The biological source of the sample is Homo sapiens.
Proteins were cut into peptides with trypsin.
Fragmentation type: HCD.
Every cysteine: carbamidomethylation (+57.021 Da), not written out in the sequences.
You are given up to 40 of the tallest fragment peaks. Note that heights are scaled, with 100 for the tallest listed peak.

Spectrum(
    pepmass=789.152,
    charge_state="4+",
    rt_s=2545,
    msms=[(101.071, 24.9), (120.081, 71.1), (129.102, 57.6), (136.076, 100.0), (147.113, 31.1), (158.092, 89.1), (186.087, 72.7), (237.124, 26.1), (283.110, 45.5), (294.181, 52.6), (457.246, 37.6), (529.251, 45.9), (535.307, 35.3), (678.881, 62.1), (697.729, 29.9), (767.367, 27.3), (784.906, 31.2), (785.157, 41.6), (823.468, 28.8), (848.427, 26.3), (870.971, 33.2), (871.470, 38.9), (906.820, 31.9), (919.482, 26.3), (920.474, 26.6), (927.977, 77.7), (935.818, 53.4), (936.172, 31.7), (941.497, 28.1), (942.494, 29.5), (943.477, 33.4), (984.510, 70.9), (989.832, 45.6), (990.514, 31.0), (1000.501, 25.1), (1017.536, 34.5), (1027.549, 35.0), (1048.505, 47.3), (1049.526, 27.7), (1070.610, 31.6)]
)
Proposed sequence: NAYSHKENLQLNQETEAIKEELLYFK via the M+1 peak 0.90
Calculated monoisotopic mass: 3151.5826 Da; Matched intensity: 57%; Backbone bonds with an ion: 10 of 25; Neutral mass: 3152.579 Da (M+1 peak); Order not shown by the fragments: N1-A2, Y3-L9, Q13-I18, E20-L23
Peak labels: 147.113: y(1), 294.181: y(2), 457.246: y(3), 941.497: y(7), 535.307: y(8)++, 870.971: y(14)++, 927.977: y(15)++, 984.510: y(16)++, 989.832: y(24)+++, 186.087: b(2), 529.251: b(9)++, 129.102: y(1)-H2O, 919.482: y(15)-NH3++, 158.092: a(2), 101.071: immonium Q, 120.081: immonium F, 136.076: immonium Y, 871.470: y(14)++ iso1, 942.494: y(7) iso1